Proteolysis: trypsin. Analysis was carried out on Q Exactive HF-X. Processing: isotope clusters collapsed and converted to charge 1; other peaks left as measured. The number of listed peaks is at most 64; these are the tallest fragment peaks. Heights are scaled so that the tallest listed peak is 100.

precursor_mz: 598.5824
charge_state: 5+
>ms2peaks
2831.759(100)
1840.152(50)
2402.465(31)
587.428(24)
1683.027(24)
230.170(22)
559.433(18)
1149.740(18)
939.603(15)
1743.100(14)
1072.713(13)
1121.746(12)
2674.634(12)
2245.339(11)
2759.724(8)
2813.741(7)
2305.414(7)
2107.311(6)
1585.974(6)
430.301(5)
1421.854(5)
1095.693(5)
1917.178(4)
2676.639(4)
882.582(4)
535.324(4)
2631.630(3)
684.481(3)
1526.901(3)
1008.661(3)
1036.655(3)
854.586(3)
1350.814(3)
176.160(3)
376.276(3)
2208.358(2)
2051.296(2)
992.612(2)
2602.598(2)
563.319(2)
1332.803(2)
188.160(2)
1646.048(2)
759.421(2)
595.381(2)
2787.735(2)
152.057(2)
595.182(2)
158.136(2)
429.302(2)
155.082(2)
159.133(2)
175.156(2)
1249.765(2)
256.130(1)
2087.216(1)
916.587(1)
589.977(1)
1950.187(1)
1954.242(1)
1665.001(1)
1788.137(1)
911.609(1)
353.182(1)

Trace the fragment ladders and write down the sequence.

Precursor neutral mass is 2987.876 Da (m/z 598.5824, charge state 5+).

The y series is read from the C-terminus and starts from water plus a proton (19.018):
y1 376.276: +357.258 = K(+229.16)
y(n) 1072.713: +696.437 = an unread stretch
y(n) 1646.048: +573.335 = an unread stretch
y(n) 1743.100: +97.052 = P
y(n) 1840.152: +97.052 = P
y(n) 2107.311: +267.159 = an unread stretch
y(n) 2208.358: +101.047 = T
y(n) 2305.414: +97.056 = P
y(n) 2402.465: +97.051 = P
The last y ion falls 586.42 short of MH+, which corresponds to K(+229.16) with the terminal +229.16

b ladder, starting at 1.007 for a proton, read from the N-terminus:
b1 587.428: +586.421 = K(+229.16) with the terminal +229.16
b2 684.481: +97.053 = P
b4 882.582: +198.101 = a gap that fits P + T (order open)
b5 939.603: +57.021 = G
b6 1036.655: +97.052 = P
b7 1149.740: +113.085 = L/I
b(n) 1788.137: +638.397 = an unread stretch
b(n) 1917.178: +129.041 = E

Across the two ladders, b 1788.137 to the complement of y 1646.048: 444.29 = a gap that fits K(+229.16) + S (order open)

Sequence with mass gaps: [TMT6plex]-K[TMT6plex]PPTGPLPP(444.29 Da)E(696.437 Da)K[TMT6plex]. Mass does not tell L from I, so L stands for either.

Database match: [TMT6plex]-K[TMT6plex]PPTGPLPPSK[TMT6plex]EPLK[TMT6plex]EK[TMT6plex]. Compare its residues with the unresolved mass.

444.29 = SK[TMT6plex] (calculated 444.290)
696.437 = PLK[TMT6plex]E (calculated 696.437)
The whole peptide comes to 2987.876 Da, against 2987.876 measured.

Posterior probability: 99%
Peaks accounted for: {"int. GP": 155.082, "whole tag": 230.170, "int. PTG": 256.130, "int. PPTG": 353.182, "y(1)": 376.276, "a(1)": 559.433, "int. PPTGPL": 563.319, "b(1)": 587.428, "parent-NH3^5": 595.182, "parent-NH3^5 iso1": 595.381, "b(2)": 684.481, "a(4)": 854.586, "b(4)": 882.582, "a(5)": 911.609, "b(5)": 939.603, "a(6)": 1008.661, "b(6)": 1036.655, "y(5)": 1072.713, "a(7)": 1121.746, "b(7)": 1149.740, "y(8)": 1646.048, "y(9)": 1743.100, "b(11)": 1788.137, "y(10)": 1840.152, "b(12)": 1917.178, "y(13)": 2107.311, "y(14)": 2208.358, "y(15)": 2305.414, "y(16)": 2402.465}